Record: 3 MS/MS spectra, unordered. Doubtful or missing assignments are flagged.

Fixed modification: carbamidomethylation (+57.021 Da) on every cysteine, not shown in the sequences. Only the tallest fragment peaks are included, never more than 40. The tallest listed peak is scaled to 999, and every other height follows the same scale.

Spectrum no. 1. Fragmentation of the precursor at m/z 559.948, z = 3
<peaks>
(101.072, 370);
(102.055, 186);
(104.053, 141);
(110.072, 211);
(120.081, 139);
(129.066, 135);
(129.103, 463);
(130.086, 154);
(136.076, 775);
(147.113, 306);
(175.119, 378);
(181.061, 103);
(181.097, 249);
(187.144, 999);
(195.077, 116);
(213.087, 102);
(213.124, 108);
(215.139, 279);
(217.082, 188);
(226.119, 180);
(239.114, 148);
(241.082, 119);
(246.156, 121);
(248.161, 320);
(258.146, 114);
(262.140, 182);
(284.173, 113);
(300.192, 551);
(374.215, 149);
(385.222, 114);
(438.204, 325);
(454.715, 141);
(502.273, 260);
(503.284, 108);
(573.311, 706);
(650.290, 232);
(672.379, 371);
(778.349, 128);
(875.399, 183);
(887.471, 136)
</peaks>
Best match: TLTSMQESQVAQQAR
Reliability: 0.99
Not ruled out: none in contention
Modifications: none | Theoretical neutral mass: 1676.8152 Da | Share of listed intensity explained: 41% | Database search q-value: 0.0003
Assigned peaks:
m/z 187.144: a2
m/z 573.311: y5
m/z 175.119: y1
m/z 672.379: y6
m/z 101.072: imm(Q)
m/z 215.139: b2
m/z 502.273: y4
m/z 102.055: imm(E)
m/z 374.215: y3
m/z 104.053: imm(M)
m/z 887.471: y8
m/z 246.156: y2

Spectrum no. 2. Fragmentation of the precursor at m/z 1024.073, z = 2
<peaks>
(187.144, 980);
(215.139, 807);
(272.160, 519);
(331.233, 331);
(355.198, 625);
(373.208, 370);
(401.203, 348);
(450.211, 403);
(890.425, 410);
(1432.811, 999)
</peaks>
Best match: TITGLEPGTEYTIQVIAIK
Reliability: 0.60
Not ruled out: none in contention
Assigned peaks:
m/z 1432.811: y13
m/z 187.144: a2
m/z 215.139: b2
m/z 355.198: b4-H2O
m/z 272.160: int(ITG)
m/z 373.208: b4
m/z 401.203: int(TGLE)
m/z 331.233: y3

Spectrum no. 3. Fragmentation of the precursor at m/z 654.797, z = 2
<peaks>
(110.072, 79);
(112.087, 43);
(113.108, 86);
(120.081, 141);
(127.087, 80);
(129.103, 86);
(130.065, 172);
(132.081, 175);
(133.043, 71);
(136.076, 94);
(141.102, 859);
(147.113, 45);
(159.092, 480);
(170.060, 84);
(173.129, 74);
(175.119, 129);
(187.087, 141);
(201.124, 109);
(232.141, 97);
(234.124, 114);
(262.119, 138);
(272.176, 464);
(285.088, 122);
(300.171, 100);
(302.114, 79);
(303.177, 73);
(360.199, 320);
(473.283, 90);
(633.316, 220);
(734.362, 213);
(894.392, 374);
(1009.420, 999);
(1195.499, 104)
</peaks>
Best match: IWDCTCIGAGR
Reliability: 0.99
Not ruled out: none in contention
Modifications: only the fixed ones | Theoretical neutral mass: 1307.5751 Da | Share of listed intensity explained: 60% | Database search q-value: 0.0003
Assigned peaks:
m/z 1009.420: y9
m/z 159.092: imm(W)
m/z 272.176: a2
m/z 894.392: y8
m/z 360.199: y4
m/z 633.316: y6
m/z 734.362: y7
m/z 175.119: y1
m/z 1195.499: y10
m/z 300.171: b2
m/z 232.141: y2
m/z 473.283: y5
m/z 302.114: int(WD)
m/z 303.177: y3
m/z 133.043: imm(C(cam))
m/z 112.087: imm(R-NH3)

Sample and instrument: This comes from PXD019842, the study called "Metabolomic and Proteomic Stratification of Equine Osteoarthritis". Species sampled: Equus caballus. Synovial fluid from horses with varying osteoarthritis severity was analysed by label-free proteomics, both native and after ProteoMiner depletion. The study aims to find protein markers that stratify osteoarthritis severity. Digestion: trypsin. Spectrometer: Q Exactive.